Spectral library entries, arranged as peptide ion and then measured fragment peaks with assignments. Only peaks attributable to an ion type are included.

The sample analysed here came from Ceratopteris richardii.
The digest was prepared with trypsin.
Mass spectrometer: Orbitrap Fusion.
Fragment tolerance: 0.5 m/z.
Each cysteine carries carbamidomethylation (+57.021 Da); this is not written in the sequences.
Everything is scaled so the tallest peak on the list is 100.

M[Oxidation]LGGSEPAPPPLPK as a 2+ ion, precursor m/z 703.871
551.2 [17.4] <y5>
573.1 [39.1] <b6-18>
574.0 [19.9] <b6-18 iso1>
591.2 [46.0] <b6>
648.2 [73.9] <y6>
759.1 [31.2] <b8>
816.3 [100.0] <y8>
945.3 [20.6] <y9>
1146.3 [67.1] <y12>
1147.4 [24.2] <y12 iso1>
1163.4 [23.0] <b12>
Match confidence: high, 99%

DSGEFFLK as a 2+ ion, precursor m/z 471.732
175.2 [6.8] <a2>
185.1 [4.9] <b2-18>
203.1 [10.1] <b2>
462.8 [100.0] <parent-18^2>
463.5 [8.8] <parent-17^2>
554.2 [19.9] <y4>
740.4 [34.7] <y6>
741.4 [17.0] <y6 iso1>
778.3 [11.7] <b7-18>
779.3 [7.5] <b7-18 iso1>
796.2 [16.7] <b7>
Match confidence: high, 99%

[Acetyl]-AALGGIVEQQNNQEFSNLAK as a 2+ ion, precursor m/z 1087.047
412.2 [28.0] <b5>
445.3 [16.8] <y4>
525.2 [17.1] <b6>
1031.0 [50.8] <y19^2>
1050.7 [100.0] <y9>
1051.5 [55.3] <y9 iso1>
1164.5 [28.3] <y10>
1165.4 [23.0] <y10 iso1>
1237.6 [23.1] <b12>
1292.7 [20.7] <y11>
1366.0 [36.8] <b13>
Match confidence: high, 99%

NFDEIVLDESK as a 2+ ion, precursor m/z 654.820
234.1 [17.1] <a2 or y2>
262.1 [12.6] <b2>
478.2 [18.1] <y4>
506.2 [16.6] <b4>
591.3 [38.8] <y5>
597.8 [30.4] <y10^2>
645.6 [100.0] <parent-18^2>
690.3 [65.0] <y6>
718.2 [21.9] <b6>
719.2 [12.4] <b6 iso1>
803.4 [15.3] <y7>
831.4 [16.8] <b7>
932.5 [13.2] <y8>
1047.5 [78.9] <y9>
1048.5 [62.9] <y9 iso1>
1075.6 [12.2] <b9>
Match confidence: high, 99%

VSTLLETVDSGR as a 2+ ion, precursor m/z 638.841
319.2 [10.3] <y3>
383.1 [11.4] <b4-18>
434.1 [33.9] <y4>
496.2 [11.9] <b5-18>
514.1 [19.1] <b5>
533.1 [16.8] <y5>
536.6 [32.5] <y10-18^2>
629.8 [100.0] <parent-18^2>
763.2 [57.1] <y7>
764.2 [15.7] <y7 iso1>
825.2 [18.8] <b8-18>
843.3 [11.4] <b8>
876.2 [33.0] <y8>
877.3 [16.4] <y8 iso1>
Match confidence: high, 99%